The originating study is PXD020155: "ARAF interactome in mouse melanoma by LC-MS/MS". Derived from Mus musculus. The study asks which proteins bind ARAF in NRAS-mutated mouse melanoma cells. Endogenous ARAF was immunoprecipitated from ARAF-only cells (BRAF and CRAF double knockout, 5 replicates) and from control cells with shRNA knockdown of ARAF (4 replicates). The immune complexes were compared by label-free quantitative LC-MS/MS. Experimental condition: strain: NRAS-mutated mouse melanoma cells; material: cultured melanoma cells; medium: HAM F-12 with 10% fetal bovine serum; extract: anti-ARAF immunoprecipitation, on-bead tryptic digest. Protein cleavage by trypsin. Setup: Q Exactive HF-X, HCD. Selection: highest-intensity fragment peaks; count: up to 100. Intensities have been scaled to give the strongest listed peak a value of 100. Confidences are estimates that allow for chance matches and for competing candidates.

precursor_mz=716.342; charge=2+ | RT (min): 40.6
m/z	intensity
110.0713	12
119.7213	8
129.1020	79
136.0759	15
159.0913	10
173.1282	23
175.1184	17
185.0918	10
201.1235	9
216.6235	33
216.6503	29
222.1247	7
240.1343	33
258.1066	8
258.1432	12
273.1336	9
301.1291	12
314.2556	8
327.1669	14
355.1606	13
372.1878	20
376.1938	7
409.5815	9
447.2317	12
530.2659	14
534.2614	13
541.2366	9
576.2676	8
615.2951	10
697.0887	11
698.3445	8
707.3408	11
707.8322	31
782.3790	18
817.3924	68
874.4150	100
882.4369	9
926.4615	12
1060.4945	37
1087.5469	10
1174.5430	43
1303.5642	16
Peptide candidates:
- KENWGPWSAGGSR, very strong
Formula: C63H90N20O19
Matched intensity: 56%
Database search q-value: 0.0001
Protein's organism: Mus musculus
Precursor neutral mass: 1430.669 Da
Stretches of unproven order: K1-E2, P6-W7, G10-S12
Explained peaks:
y9+	874.4150
y8+	817.3924
y11+	1174.5430
y10+	1060.4945
b2-H2O+	240.1343
p-NH3++	707.8322
b3+	372.1878
y1+	175.1184
b3-NH3+	355.1606
y6+	534.2614
internal NW	301.1291
b2+	258.1432
y5+	447.2317
p-H2O++	707.3408
imm(W)	159.0913
b5+	615.2951
b4-NH3+	541.2366
internal NW-CO	273.1336
y4+	376.1938